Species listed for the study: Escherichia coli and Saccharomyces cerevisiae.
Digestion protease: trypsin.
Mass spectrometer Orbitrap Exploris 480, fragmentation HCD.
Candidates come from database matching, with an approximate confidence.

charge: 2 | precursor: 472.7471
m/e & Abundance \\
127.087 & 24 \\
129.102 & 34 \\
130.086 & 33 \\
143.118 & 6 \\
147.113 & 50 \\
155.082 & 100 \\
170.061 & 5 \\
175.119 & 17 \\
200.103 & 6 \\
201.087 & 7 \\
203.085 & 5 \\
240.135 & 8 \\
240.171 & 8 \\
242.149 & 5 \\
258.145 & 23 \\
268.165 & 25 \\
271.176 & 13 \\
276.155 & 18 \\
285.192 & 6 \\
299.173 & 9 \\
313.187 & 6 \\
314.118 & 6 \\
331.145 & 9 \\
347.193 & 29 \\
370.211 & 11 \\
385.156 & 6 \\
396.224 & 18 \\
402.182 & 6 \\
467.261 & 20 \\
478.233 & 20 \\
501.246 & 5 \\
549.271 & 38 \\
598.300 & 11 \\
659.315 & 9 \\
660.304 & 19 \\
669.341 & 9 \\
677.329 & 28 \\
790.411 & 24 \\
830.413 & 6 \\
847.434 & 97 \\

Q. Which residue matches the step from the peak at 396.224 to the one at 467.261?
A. Taking the difference yields 71.037, in agreement with alanine (A), residue mass 71.037.

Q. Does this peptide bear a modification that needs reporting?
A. No modification to report.

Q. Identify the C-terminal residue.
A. Residue: lysine (K).

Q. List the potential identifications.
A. PGLQAMAEK 99%

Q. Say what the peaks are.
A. [(127.087, "a2"), (129.102, "y1-H2O"), (130.086, "y1-NH3"), (147.113, "y1"), (155.082, "b2"), (200.103, "internal QA"), (201.087, "internal AE"), (203.085, "internal AM"), (240.171, "a3"), (242.149, "internal LQ"), (258.145, "y2-H2O"), (268.165, "b3"), (276.155, "y2"), (299.173, "internal GLQ"), (313.187, "internal LQA"), (331.145, "internal QAM"), (347.193, "y3"), (370.211, "internal GLQA"), (396.224, "b4"), (402.182, "internal QAMA"), (467.261, "b5"), (478.233, "y4"), (549.271, "y5"), (598.300, "b6"), (659.315, "y6-H2O"), (660.304, "y6-NH3"), (669.341, "b7"), (677.329, "y6"), (790.411, "y7"), (830.413, "y8-NH3"), (847.434, "y8")]